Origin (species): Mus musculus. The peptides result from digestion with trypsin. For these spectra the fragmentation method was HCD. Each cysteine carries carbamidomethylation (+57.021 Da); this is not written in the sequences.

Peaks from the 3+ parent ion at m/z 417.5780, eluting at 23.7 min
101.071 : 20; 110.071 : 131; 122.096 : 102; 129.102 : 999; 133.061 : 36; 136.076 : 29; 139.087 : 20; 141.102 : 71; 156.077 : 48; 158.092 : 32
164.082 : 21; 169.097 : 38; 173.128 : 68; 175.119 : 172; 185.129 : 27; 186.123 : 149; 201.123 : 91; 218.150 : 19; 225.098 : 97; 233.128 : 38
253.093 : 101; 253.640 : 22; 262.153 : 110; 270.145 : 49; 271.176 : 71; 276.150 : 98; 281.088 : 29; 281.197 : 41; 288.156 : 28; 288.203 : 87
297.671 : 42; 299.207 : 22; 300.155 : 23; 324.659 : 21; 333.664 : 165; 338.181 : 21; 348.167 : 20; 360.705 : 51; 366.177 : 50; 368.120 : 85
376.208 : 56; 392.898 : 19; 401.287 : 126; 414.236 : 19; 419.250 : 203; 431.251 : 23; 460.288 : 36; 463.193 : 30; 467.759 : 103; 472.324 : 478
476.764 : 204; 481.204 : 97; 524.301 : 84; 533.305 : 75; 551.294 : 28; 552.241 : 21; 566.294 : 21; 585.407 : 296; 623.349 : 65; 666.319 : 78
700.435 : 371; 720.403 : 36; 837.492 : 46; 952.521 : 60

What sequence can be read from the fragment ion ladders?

The neutral mass of the precursor (m/z 417.5780, 3+) is 1249.712 Da.

y series, read from the C-terminus, beginning at water plus a proton (19.018):
y1 175.119: +156.101 = R
y2 288.203: +113.084 = L/I
y3 401.287: +113.084 = L/I
y4 472.324: +71.037 = A
y5 585.407: +113.083 = L/I
y6 700.435: +115.028 = D
y7 837.492: +137.057 = H
y8 952.521: +115.029 = possibly D
Beyond the last y ion, up to the whole peptide (MH+): 298.20 = a stretch that the mass alone does not identify

b series (read from the N-terminus; start 1.007, a proton):
b2 186.123: +185.116 = maybe G + K; order not shown
b3 299.207: +113.084 = L/I
b4 414.236: +115.029 = possibly D
b5 551.294: +137.058 = H
b6 666.319: +115.025 = D

The steps fix <185.116>L<115.029>HDLALLR, where a mass stands for residues that they leave open. Mass does not tell L from I, so L stands for either.

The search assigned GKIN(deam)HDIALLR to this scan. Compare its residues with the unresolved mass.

185.116 Da is GK, whose residues add up to 185.116.
115.029 Da is N(deam), whose residues add up to 115.027.
Its calculated mass is 1249.714 Da, and the precursor gives 1249.712.

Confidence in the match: confident
Fragment ions:
mz,ion
110.071,immonium H
141.102,b3-18^2
158.092,y1-17
169.097,b2-17
175.119,y1
185.129,IA internal
186.123,b2
225.098,N(deam)H-28 internal
253.093,N(deam)H internal
271.176,y2-17
276.150,b5^2
281.197,b3-18
288.203,y2
299.207,b3
300.155,DIA internal
324.659,b6-18^2
333.664,b6^2
366.177,IN(deam)H internal
368.120,N(deam)HD internal
401.287,y3
414.236,b4
419.250,y7^2
467.759,y8-18^2
472.324,y4
476.764,y8^2
481.204,IN(deam)HD internal
524.301,y9-18^2
533.305,y9^2
551.294,b5
585.407,y5
666.319,b6
700.435,y6
837.492,y7
952.521,y8